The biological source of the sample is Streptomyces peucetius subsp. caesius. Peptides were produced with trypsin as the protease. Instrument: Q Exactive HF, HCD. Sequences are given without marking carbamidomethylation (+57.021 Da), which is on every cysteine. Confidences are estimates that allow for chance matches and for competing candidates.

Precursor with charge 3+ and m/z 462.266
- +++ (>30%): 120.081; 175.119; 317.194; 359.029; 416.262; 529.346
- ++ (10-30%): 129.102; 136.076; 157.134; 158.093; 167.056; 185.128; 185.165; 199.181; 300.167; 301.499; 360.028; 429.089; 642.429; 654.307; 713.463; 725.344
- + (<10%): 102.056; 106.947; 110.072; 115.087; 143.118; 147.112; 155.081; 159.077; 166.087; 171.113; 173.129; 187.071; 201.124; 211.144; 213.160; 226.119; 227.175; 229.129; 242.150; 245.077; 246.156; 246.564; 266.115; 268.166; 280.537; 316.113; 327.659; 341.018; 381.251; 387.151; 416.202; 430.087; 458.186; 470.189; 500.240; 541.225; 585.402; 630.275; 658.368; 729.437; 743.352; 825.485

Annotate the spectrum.
175.119 y1 +R, 246.156 y2 +A, 317.194 y3 +A, 416.262 y4 +V, 529.346 y5 +L, 642.429 y6 +L, 713.463 y7 +A, 185.128 b2 +LA, 500.240 b5 +ADE, 743.352 b8 +ATA, 158.093 y1-NH3, 229.129 y2-NH3, 300.167 y3-NH3, 654.307 b7-H2O, 725.344 b8-H2O, 157.134 a2, 143.118 VA-CO internal, 159.077 AD-CO internal, 171.113 VA internal, 185.165 LV-CO internal, 187.071 AD internal, 199.181 LL-CO internal, 213.160 LV internal, 227.175 LL internal, 242.150 VAA internal, 245.077 DE internal, 316.113 ADE internal, 387.151 AADE internal, 102.056 E immonium

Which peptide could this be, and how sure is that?
1) LAADEATALLVAAR (confidence 0.99)

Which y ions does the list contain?
y1, y2, y3, y4, y5, y6 and y7.

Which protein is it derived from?
WYL domain-containing protein (OGH68_06835, A0ABY6I2K8), residues 88 to 101.